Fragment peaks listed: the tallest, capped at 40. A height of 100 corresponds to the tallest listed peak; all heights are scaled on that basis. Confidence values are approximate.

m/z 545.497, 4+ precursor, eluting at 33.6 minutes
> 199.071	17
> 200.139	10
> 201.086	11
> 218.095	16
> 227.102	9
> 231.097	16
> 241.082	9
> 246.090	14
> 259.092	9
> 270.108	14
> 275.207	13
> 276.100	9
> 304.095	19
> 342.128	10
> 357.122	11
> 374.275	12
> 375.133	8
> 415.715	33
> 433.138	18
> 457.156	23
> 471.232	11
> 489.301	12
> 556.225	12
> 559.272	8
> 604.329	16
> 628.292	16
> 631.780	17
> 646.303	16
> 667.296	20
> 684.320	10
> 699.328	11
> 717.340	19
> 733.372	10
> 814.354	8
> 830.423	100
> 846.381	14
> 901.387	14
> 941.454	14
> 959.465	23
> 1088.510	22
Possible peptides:
* AKTEESAEAC(pam)EEPEDDVKK, fairly confident
Theoretical neutral mass: 2177.9634 Da | Backbone bonds with an ion: 14 of 18 | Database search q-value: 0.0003 | Taxon: Mus musculus
Peak assignments: 200.14 = b2 | 201.09 = int. AE | 218.10 = int. AC(pam)-CO | 227.10 = int. EP | 231.10 = int. TE | 241.08 = int. EE-H2O | 246.09 = int. AC(pam) | 259.09 = int. EE | 275.21 = y2 | 276.10 = int. C(pam)E-CO | 304.10 = int. C(pam)E | 342.13 = int. PED | 357.12 = int. EAC(pam)-H2O | 374.28 = y3 | 375.13 = int. EAC(pam) | 415.72 = y7(2+) | 433.14 = int. C(pam)EE | 457.16 = int. PEDD | 471.23 = y8-H2O(2+) | 489.30 = y4 | 556.23 = int. PEDDV | 559.27 = b5 | 604.33 = y5 | 628.29 = b6-H2O | 631.78 = y10(2+) | 646.30 = b6 | 667.30 = y11(2+) | 684.32 = int. PEDDVK | 699.33 = b7-H2O | 717.34 = b7 | 733.37 = y6 | 830.42 = y7 | 846.38 = b8 | 941.45 = y8-H2O | 959.47 = y8 | 1088.51 = y9

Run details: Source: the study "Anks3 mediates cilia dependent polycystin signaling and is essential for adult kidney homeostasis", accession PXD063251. In terms of species, the sample is from Mus musculus. The study asks how Anks3 mediates cilia-dependent polycystin signaling in the kidney. Anks3 was immunoprecipitated from primary kidney cell cultures of an inducible Pkd1 conditional mouse line, with (Pkd1 knockout) or without (wild type) in vitro doxycycline induction, three mice each. The Anks3 interactors and phosphorylation changes were compared by label-free proteomics. Sample conditions: strain: Pkd1 flox/flox; Pax8rtTA; TetOCre; material: primary kidney cell culture; extract: anti-Anks3 immunoprecipitate, 75 kDa gel band. Digestion enzyme: trypsin. Mass spectrometer: Q Exactive Plus.